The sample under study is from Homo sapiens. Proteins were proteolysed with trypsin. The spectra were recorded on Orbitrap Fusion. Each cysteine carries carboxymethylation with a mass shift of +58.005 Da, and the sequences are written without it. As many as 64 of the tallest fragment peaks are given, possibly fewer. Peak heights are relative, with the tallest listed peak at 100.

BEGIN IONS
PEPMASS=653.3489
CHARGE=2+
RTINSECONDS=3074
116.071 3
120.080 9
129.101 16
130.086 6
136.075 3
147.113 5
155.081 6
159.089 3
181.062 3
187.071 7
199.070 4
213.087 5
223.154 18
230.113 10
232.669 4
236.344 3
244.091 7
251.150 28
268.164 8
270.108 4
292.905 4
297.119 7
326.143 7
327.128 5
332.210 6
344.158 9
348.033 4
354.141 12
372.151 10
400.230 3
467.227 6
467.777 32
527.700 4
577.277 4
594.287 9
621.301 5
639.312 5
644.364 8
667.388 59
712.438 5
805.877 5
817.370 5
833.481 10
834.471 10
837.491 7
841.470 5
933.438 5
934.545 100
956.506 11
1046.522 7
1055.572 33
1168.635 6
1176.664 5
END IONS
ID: GEGGAPGLPGIAGPR (prob. 90%)
Mods: none
Molecular formula: C56H92N18O18
Monoisotopic mass: 1304.6837 Da
Error: -0.3 ppm
Intensity explained: 48%
Cleavages seen: 6 of 14
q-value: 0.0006
Precursor neutral mass: 1304.683 Da
Peak labels: 155.081 (internal-PG), 187.071 (b2), 244.091 (b3), 268.164 (internal-PGL), 344.158 (a5), 354.141 (b5-H2O), 372.151 (b5), 400.230 (y4), 467.777 (y10 2+), 621.301 (b8-H2O), 639.312 (b8), 667.388 (y7), 837.491 (y9), 934.545 (y10)